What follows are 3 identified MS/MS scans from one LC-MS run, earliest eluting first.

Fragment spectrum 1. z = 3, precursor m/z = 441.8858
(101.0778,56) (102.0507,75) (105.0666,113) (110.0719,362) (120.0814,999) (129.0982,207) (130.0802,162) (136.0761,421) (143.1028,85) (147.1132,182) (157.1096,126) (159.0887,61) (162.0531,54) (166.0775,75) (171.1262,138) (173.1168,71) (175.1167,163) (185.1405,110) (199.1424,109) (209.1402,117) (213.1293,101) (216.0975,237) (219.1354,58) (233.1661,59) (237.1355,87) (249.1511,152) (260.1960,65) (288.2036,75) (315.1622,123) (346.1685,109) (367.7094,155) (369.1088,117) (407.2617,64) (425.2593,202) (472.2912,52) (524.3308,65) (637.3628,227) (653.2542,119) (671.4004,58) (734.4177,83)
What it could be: {"HVGDEDFVHLR": "99%"}
Formula: C58H86N18O18 | Precursor error: -0.9 ppm | Protein match: Cystatin-B (CSTB, P04080) | Precursor neutral mass: 1322.636 Da | Cleavage: one end was not made by the enzyme | Residues whose order the peaks leave open: H1-V2, G3-D6
What each peak is: 110.0719 immonium H, 120.0814 immonium F, 157.1096 y1-H2O, 175.1167 y1, 209.1402 a2, 237.1355 b2, 288.2036 y2, 425.2593 y3, 524.3308 y4, 653.2542 b6, 671.4004 y5

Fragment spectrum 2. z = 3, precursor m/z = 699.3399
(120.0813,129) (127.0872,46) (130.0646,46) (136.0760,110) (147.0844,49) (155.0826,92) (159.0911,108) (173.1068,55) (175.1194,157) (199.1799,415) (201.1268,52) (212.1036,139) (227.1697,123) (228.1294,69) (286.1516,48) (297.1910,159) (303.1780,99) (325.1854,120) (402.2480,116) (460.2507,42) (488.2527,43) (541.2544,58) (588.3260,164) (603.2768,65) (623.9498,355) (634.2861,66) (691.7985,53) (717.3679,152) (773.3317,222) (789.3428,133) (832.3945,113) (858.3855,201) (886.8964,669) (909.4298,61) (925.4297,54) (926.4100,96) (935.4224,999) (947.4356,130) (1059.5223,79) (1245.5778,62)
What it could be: {"IIPGGIYDADLNDEWVQR plus a sodium ion in place of a proton (+21.982 Da), site not determined": "90%"}
Protein match: Cystatin-S (CST4, P01036) | Precursor neutral mass: 2094.998 Da
What each peak is: 127.0872 int. PG-CO, 136.0760 immonium Y, 155.0826 int. PG, 159.0911 immonium W, 175.1194 y1, 199.1799 a2, 212.1036 int. PGG, 286.1516 y2-NH3, 303.1780 y2, 325.1854 int. IPGG, 402.2480 y3, 488.2527 int. PGGIY, 588.3260 y4, 603.2768 int. PGGIYD, 623.9498 y16³⁺, 634.2861 y10²⁺, 691.7985 y11²⁺, 717.3679 y5, 773.3317 y12²⁺, 832.3945 y6, 858.3855 y14²⁺, 886.8964 y15²⁺, 926.4100 y16-H2O²⁺, 935.4224 y16²⁺, 1059.5223 y8

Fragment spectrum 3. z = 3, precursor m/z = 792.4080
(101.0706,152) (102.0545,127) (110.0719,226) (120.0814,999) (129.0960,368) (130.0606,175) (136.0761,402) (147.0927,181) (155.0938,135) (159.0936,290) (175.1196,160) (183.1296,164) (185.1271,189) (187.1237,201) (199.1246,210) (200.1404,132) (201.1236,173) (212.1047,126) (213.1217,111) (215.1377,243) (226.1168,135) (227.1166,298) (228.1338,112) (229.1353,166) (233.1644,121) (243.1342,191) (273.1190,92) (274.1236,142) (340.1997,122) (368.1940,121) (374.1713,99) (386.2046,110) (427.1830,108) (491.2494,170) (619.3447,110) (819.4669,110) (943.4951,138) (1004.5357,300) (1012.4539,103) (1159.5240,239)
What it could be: {"ELASQPDVDGFLVGGASLKPEFV": "90%"}
Formula: C108H167N25O35 | Precursor error: -1.5 ppm | Protein match: Triosephosphate isomerase (TPI1, P60174) | Precursor neutral mass: 2374.202 Da | Cleavage: one end was not made by the enzyme | Residues whose order the peaks leave open: E1-L2, A3-G10, L12-V13, G14-A16, S17-L18, P20-V23
What each peak is: 101.0706 immonium Q, 102.0545 a1, 120.0814 immonium F, 215.1377 a2, 243.1342 b2, 273.1190 int. GGAS, 374.1713 int. PEF, 427.1830 int. PDVD, 491.2494 y4, 619.3447 y5, 819.4669 y7, 1004.5357 y10, 1012.4539 b10, 1159.5240 b11

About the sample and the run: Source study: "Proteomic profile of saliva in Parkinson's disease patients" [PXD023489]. The sample was prepared from Homo sapiens. Conditions of this sample: material: saliva. Proteins were subjected to digestion with trypsin. Measured on Q Exactive.